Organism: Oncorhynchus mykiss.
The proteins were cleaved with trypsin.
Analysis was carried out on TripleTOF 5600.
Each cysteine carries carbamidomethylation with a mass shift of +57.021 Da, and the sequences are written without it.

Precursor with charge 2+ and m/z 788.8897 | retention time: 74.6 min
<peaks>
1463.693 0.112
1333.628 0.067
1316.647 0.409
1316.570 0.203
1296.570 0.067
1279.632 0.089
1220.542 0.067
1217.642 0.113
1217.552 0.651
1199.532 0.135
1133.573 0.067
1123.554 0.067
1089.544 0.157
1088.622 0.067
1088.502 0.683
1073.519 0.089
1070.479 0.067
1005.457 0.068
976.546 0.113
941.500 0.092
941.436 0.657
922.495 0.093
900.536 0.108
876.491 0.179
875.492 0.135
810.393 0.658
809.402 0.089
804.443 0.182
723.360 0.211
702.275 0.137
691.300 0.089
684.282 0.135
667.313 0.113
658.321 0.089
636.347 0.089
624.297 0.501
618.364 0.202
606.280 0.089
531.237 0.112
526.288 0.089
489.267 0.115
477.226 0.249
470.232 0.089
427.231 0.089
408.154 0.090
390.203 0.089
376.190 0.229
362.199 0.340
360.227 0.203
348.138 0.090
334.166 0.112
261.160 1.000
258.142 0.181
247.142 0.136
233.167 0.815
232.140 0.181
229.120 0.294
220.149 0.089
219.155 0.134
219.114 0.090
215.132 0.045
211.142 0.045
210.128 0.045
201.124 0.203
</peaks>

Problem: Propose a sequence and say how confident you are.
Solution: IFVEFMSVFDSQK
Chance of being right: 99%

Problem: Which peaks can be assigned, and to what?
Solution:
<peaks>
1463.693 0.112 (y12)
1333.628 0.067 (unassigned)
1316.647 0.409 (unassigned)
1316.570 0.203 (unassigned)
1296.570 0.067 (unassigned)
1279.632 0.089 (unassigned)
1220.542 0.067 (unassigned)
1217.642 0.113 (unassigned)
1217.552 0.651 (y10)
1199.532 0.135 (y10-H2O)
1133.573 0.067 (unassigned)
1123.554 0.067 (unassigned)
1089.544 0.157 (unassigned)
1088.622 0.067 (unassigned)
1088.502 0.683 (y9)
1073.519 0.089 (unassigned)
1070.479 0.067 (y9-H2O)
1005.457 0.068 (unassigned)
976.546 0.113 (unassigned)
941.500 0.092 (unassigned)
941.436 0.657 (y8)
922.495 0.093 (unassigned)
900.536 0.108 (unassigned)
876.491 0.179 (unassigned)
875.492 0.135 (unassigned)
810.393 0.658 (y7)
809.402 0.089 (unassigned)
804.443 0.182 (unassigned)
723.360 0.211 (y6)
702.275 0.137 (unassigned)
691.300 0.089 (unassigned)
684.282 0.135 (unassigned)
667.313 0.113 (unassigned)
658.321 0.089 (unassigned)
636.347 0.089 (b5)
624.297 0.501 (y5)
618.364 0.202 (unassigned)
606.280 0.089 (y5-H2O)
531.237 0.112 (unassigned)
526.288 0.089 (unassigned)
489.267 0.115 (b4)
477.226 0.249 (y4)
470.232 0.089 (unassigned)
427.231 0.089 (unassigned)
408.154 0.090 (EFM internal)
390.203 0.089 (unassigned)
376.190 0.229 (unassigned)
362.199 0.340 (y3)
360.227 0.203 (b3)
348.138 0.090 (unassigned)
334.166 0.112 (unassigned)
261.160 1.000 (b2)
258.142 0.181 (y2-NH3)
247.142 0.136 (FV internal)
233.167 0.815 (a2)
232.140 0.181 (unassigned)
229.120 0.294 (unassigned)
220.149 0.089 (unassigned)
219.155 0.134 (unassigned)
219.114 0.090 (unassigned)
215.132 0.045 (unassigned)
211.142 0.045 (unassigned)
210.128 0.045 (unassigned)
201.124 0.203 (unassigned)
</peaks>